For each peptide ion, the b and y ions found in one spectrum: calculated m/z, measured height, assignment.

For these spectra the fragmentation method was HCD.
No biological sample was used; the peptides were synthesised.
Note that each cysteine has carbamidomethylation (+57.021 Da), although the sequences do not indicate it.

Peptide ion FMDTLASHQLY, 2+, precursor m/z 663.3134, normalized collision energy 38
182.081	1000 (y1)
279.116	571 (b2)
295.165	108 (y2)
394.143	551 (b3)
423.224	107 (y3)
495.191	134 (b4)
560.283	643 (y4)
608.275	113 (b5)
647.315	281 (y5)
718.352	343 (y6)
831.436	167 (y7)
903.403	113 (b8)
932.484	149 (y8)
1031.462	122 (b9)
1047.510	263 (y9)

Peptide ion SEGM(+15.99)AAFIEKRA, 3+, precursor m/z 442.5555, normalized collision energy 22
187.629	3 (y3++)
217.082	270 (b2)
246.156	5 (y2)
252.150	3 (y4++)
274.103	19 (b3)
308.692	10 (y5++)
374.251	23 (y3)
382.227	21 (y6++)
417.745	33 (y7++)
421.139	7 (b4)
453.264	90 (y8++)
492.176	5 (b5)
503.294	28 (y4)
526.781	53 (y9++)
555.292	1000 (y10++)
563.213	5 (b6)
616.378	22 (y5)
619.814	57 (y11++)
710.281	4 (b7)
763.446	20 (y6)
834.483	9 (y7)
905.520	11 (y8)

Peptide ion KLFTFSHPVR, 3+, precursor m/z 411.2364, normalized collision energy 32
175.119	323 (y1)
186.124	85 (y3++)
242.186	52 (b2)
245.655	7 (b4++)
254.653	120 (y4++)
274.187	72 (y2)
298.169	80 (y5++)
362.705	18 (b6++)
371.240	1000 (y3)
371.703	125 (y6++)
389.255	13 (b3)
422.227	176 (y7++)
431.235	12 (b7++)
490.302	25 (b4)
495.761	133 (y8++)
508.299	229 (y4)
529.295	4 (b9++)
552.303	38 (y9++)
595.331	363 (y5)
637.371	16 (b5)
724.403	44 (b6)
742.399	302 (y6)
843.447	309 (y7)
861.462	5 (b7)
990.516	37 (y8)

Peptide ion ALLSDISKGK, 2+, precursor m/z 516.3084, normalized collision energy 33
147.113	45 (y1)
185.128	683 (b2)
204.134	92 (y2)
266.676	3 (y5++)
298.213	88 (b3)
324.190	15 (y6++)
332.229	124 (y3)
367.706	51 (y7++)
385.245	24 (b4)
419.261	262 (y4)
424.248	287 (y8++)
480.790	87 (y9++)
500.271	29 (b5)
532.345	233 (y5)
613.356	6 (b6)
647.372	286 (y6)
700.388	10 (b7)
734.404	1000 (y7)
847.488	725 (y8)
960.572	17 (y9)

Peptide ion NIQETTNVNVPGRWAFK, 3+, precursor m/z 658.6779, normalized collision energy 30
147.113	376 (y1)
183.113	298 (y3++)
228.134	467 (b2)
294.181	156 (y2)
356.193	182 (b3)
365.218	48 (y3)
431.240	163 (y7++)
485.235	67 (b4)
537.796	66 (y9++)
551.298	53 (y4)
587.330	111 (y10++)
644.352	181 (y11++)
694.875	168 (y12++)
745.399	474 (y13++)
809.920	452 (y14++)
861.473	1000 (y7)
873.950	723 (y15++)
960.541	136 (y8)
1074.584	246 (y9)

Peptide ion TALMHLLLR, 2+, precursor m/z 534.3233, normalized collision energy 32
173.092	641 (b2)
175.119	208 (y1)
286.176	524 (b3)
288.203	104 (y2)
326.219	585 (y5++)
391.739	349 (y6++)
401.287	251 (y3)
417.217	29 (b4)
448.281	619 (y7++)
483.799	303 (y8++)
514.371	545 (y4)
554.276	88 (b5)
651.430	1000 (y5)
667.360	72 (b6)
780.444	50 (b7)
782.471	787 (y6)
893.528	22 (b8)
895.555	401 (y7)
966.592	34 (y8)

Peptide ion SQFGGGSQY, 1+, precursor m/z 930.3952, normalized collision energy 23
216.098	108 (b2)
310.140	88 (y2)
363.166	49 (b3)
397.172	52 (y3)
420.188	37 (b4)
454.193	44 (y4)
477.209	97 (b5)
511.215	165 (y5)
534.231	313 (b6)
568.236	549 (y6)
621.263	302 (b7)
715.305	1000 (y7)
749.321	525 (b8)
843.363	19 (y8)

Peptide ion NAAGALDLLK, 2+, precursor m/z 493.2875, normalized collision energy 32
147.113	134 (y1)
186.087	750 (b2)
257.124	228 (b3)
260.197	128 (y2)
314.146	21 (b4)
373.281	166 (y3)
385.183	10 (b5)
400.747	12 (y8++)
488.308	146 (y4)
601.392	203 (y5)
613.294	8 (b7)
672.429	105 (y6)
729.451	888 (y7)
800.488	1000 (y8)
871.525	89 (y9)